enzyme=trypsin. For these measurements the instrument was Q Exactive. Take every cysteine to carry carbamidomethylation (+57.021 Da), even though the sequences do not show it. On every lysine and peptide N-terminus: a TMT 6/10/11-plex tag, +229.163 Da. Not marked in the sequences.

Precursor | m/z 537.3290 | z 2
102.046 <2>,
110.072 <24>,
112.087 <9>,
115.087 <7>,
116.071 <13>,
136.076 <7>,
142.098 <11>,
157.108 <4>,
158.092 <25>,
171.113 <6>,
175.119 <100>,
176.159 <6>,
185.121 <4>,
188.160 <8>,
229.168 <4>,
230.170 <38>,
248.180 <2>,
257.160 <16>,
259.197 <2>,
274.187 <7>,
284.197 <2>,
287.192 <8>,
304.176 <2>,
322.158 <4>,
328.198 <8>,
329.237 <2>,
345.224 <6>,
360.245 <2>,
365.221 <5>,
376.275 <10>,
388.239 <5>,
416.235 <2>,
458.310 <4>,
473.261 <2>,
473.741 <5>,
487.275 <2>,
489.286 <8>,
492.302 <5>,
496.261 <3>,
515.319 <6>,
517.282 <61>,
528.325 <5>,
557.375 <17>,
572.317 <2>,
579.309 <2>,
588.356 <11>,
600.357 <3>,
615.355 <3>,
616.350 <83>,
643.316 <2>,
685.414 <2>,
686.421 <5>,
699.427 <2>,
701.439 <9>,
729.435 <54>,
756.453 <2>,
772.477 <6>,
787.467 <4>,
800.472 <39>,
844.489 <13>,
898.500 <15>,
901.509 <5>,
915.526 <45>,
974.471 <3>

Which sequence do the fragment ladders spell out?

From precursor m/z 537.3290 and charge 2+, the neutral mass comes to 1072.643 Da.

Beginning at water plus a proton (19.018), read the y ions from the C-terminus:
y1 175.119: +156.101 = R
y2 274.187: +99.068 = V
y3 345.224: +71.037 = A
y4 458.310: +113.086 = L/I
y5 557.375: +99.065 = V
y6 686.421: +129.046 = E
y7 787.467: +101.046 = T
Beyond the last y ion, up to the whole peptide (MH+): 286.18 = G with the terminal +229.16

b-ion series, N-terminus onward, starting at 1.007 (a proton):
b1 287.192: +286.185 = G with the terminal +229.16
b2 388.239: +101.047 = T
b3 517.282: +129.043 = E
b4 616.350: +99.068 = V
b5 729.435: +113.085 = L/I
b6 800.472: +71.037 = A
Last b ion to MH+ minus water: 255.17 = possibly R + V (order not shown)

The spectrum is assigned to GTEVLAVR, calculated mass 1072.644 Da. The ladders do not distinguish L from I.

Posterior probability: 99%
Assigned peaks:
112.09: Imm-R-NH3
157.11: y1-H2O+
158.09: y1-NH3+
171.11: internal AV
175.12: y1+
230.17: whole tag
257.16: y2-NH3+
259.20: a1+
274.19: y2+
284.20: internal VLA
287.19: b1+
328.20: y3-NH3+
345.22: y3+
360.25: a2+
388.24: b2+
458.31: y4+
489.29: a3+
517.28: b3+
528.33: precursor-H2O++
557.38: y5+
588.36: a4+
616.35: b4+
686.42: y6+
701.44: a5+
729.44: b5+
772.48: a6+
787.47: y7+
800.47: b6+